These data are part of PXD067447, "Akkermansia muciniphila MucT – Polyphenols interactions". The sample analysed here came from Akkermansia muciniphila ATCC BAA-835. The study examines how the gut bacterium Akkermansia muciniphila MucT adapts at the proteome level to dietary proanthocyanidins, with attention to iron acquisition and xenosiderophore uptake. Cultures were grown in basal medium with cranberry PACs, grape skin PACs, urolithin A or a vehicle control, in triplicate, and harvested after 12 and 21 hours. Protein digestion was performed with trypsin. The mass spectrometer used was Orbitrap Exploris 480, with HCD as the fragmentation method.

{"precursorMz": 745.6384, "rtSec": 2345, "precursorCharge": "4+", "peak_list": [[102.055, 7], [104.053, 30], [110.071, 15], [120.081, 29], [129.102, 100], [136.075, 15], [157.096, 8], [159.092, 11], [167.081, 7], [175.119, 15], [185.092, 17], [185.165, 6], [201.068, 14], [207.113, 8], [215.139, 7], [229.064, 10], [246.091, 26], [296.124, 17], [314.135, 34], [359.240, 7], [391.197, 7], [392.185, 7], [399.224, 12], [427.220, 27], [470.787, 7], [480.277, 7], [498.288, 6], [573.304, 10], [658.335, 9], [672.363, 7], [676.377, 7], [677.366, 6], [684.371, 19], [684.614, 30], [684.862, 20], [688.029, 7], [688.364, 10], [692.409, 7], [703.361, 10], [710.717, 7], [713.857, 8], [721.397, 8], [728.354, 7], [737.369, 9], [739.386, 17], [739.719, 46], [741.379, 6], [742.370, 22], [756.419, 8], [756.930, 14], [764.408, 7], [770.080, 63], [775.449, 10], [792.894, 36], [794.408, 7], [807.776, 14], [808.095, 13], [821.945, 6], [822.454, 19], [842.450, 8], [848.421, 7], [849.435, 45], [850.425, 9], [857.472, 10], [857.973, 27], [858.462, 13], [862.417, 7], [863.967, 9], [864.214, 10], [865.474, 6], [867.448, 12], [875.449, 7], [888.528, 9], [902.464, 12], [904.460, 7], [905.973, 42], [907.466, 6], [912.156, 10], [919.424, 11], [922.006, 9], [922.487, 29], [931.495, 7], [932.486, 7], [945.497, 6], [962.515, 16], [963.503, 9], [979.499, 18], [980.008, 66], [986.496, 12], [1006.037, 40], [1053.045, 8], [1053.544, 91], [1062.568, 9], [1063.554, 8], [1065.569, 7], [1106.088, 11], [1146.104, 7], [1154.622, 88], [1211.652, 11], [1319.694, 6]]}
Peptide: MNPSELPSISIILTGHNEESSIRDAIR (99%)
Modifications: none
Chemical formula: C126H211N37O44S
Calculated mass: 2978.5131 Da
Precursor mass error: +3.8 ppm
Share of listed intensity explained: 36%
Bonds covered: 14 of 26
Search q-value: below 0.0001
Protein: Glycosyl transferase family 2 (Amuc_0632, B2UPJ2)
Position in protein: 1-27
Species: Akkermansia muciniphila
Neutral mass: 2978.524 Da
Identified fragments:
y1 175.119
y3 359.240
y12(2+) 713.857
y13(2+) 742.370
y14(2+) 792.894
y15(2+) 849.435
y16(2+) 905.973
y17(2+) 962.515
y18(2+) 1006.037
y19(2+) 1062.568
y20(2+) 1106.088
y21(2+) 1154.622
y21(3+) 770.080
y22(3+) 807.776
y25(3+) 912.156
b2 246.091
y21-NH3(2+) 1146.104
b2-NH3 229.064
parent-NH3(4+) 741.379
int(PSE-H2O) 296.124
int(PSE) 314.135
int(PSEL) 427.220
immonium E 102.055
immonium M 104.053
immonium H 110.071